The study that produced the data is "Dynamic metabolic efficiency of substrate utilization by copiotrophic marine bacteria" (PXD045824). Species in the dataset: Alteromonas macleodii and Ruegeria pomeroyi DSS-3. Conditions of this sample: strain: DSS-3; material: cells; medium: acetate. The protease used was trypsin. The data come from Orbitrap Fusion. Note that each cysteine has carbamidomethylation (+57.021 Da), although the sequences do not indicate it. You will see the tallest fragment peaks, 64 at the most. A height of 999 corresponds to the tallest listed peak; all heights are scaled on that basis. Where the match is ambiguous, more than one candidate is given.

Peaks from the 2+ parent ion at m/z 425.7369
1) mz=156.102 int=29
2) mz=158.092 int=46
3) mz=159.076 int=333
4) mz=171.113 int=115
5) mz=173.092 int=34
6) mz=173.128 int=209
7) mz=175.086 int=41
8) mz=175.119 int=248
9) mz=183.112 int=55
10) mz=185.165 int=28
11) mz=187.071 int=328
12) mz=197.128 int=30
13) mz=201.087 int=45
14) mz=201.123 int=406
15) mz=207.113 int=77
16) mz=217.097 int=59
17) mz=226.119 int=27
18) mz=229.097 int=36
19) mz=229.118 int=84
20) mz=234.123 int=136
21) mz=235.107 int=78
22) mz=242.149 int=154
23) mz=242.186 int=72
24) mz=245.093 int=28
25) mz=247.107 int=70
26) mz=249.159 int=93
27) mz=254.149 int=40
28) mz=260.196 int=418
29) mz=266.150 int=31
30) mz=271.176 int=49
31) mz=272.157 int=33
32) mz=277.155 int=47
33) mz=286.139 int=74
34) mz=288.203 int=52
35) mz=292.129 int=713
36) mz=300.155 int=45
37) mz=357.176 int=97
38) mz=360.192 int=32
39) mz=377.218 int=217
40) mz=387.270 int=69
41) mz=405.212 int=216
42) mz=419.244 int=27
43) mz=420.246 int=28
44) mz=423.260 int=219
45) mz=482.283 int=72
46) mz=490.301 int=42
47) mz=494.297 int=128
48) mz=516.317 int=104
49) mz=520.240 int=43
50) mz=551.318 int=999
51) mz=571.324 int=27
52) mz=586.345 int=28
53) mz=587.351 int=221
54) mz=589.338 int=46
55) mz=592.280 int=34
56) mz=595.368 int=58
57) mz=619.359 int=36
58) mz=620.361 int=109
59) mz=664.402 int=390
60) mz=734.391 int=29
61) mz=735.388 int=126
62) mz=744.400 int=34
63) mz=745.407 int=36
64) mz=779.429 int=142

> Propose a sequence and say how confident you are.
  ADIGAYLK | very high

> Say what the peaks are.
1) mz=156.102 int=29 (unknown)
2) mz=158.092 int=46 (unknown)
3) mz=159.076 int=333 (a2)
4) mz=171.113 int=115 (unknown)
5) mz=173.092 int=34 (unknown)
6) mz=173.128 int=209 (unknown)
7) mz=175.086 int=41 (unknown)
8) mz=175.119 int=248 (unknown)
9) mz=183.112 int=55 (unknown)
10) mz=185.165 int=28 (unknown)
11) mz=187.071 int=328 (b2)
12) mz=197.128 int=30 (unknown)
13) mz=201.087 int=45 (unknown)
14) mz=201.123 int=406 (unknown)
15) mz=207.113 int=77 (unknown)
16) mz=217.097 int=59 (unknown)
17) mz=226.119 int=27 (unknown)
18) mz=229.097 int=36 (unknown)
19) mz=229.118 int=84 (unknown)
20) mz=234.123 int=136 (unknown)
21) mz=235.107 int=78 (unknown)
22) mz=242.149 int=154 (internal-IGA)
23) mz=242.186 int=72 (y2-H2O)
24) mz=245.093 int=28 (unknown)
25) mz=247.107 int=70 (unknown)
26) mz=249.159 int=93 (unknown)
27) mz=254.149 int=40 (unknown)
28) mz=260.196 int=418 (y2)
29) mz=266.150 int=31 (unknown)
30) mz=271.176 int=49 (unknown)
31) mz=272.157 int=33 (a3)
32) mz=277.155 int=47 (unknown)
33) mz=286.139 int=74 (internal-DIG)
34) mz=288.203 int=52 (unknown)
35) mz=292.129 int=713 (internal-GAY)
36) mz=300.155 int=45 (b3)
37) mz=357.176 int=97 (b4)
38) mz=360.192 int=32 (unknown)
39) mz=377.218 int=217 (unknown)
40) mz=387.270 int=69 (unknown)
41) mz=405.212 int=216 (internal-IGAY)
42) mz=419.244 int=27 (unknown)
43) mz=420.246 int=28 (unknown)
44) mz=423.260 int=219 (y3)
45) mz=482.283 int=72 (unknown)
46) mz=490.301 int=42 (unknown)
47) mz=494.297 int=128 (y4)
48) mz=516.317 int=104 (unknown)
49) mz=520.240 int=43 (unknown)
50) mz=551.318 int=999 (y5)
51) mz=571.324 int=27 (unknown)
52) mz=586.345 int=28 (unknown)
53) mz=587.351 int=221 (unknown)
54) mz=589.338 int=46 (unknown)
55) mz=592.280 int=34 (unknown)
56) mz=595.368 int=58 (unknown)
57) mz=619.359 int=36 (unknown)
58) mz=620.361 int=109 (unknown)
59) mz=664.402 int=390 (y6)
60) mz=734.391 int=29 (unknown)
61) mz=735.388 int=126 (unknown)
62) mz=744.400 int=34 (unknown)
63) mz=745.407 int=36 (unknown)
64) mz=779.429 int=142 (y7)